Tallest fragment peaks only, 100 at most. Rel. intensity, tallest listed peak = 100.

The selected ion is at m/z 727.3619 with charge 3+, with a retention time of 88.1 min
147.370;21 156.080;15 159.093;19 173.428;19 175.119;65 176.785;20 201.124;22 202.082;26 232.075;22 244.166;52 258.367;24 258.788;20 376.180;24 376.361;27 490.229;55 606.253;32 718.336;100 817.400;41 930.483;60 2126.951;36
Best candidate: NSASFATETVEILVLDEADR 90%
PTMs: none
Molecular formula: C93H150N24O36
Calculated monoisotopic mass: 2179.0645 Da
Precursor error: -0.3 ppm
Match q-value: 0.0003
Source protein: RNA helicase (MMYC01_207842, A0A175W0C0)
Species: Madurella mycetomatis
Precursor neutral mass: 2179.064 Da
Matched peaks: y6 at 718.336, y1 at 175.119, y8 at 930.483, y4 at 490.229, y7 at 817.400, b2 at 202.082, int TV at 201.124

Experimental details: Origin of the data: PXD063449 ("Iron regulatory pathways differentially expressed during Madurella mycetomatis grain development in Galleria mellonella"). Species of origin: Madurella mycetomatis. The sample: strain: MM55; material: mycelia; treatment: iron limitation; time: 7 days; medium: iron-deplete yeast nitrogen base with glucose and glutamine, pH 6.5; extract: SDS lysate, FASP tryptic digest. Proteins were proteolysed with trypsin. The peptide ions were fragmented by HCD; the mass spectrometer was Q Exactive.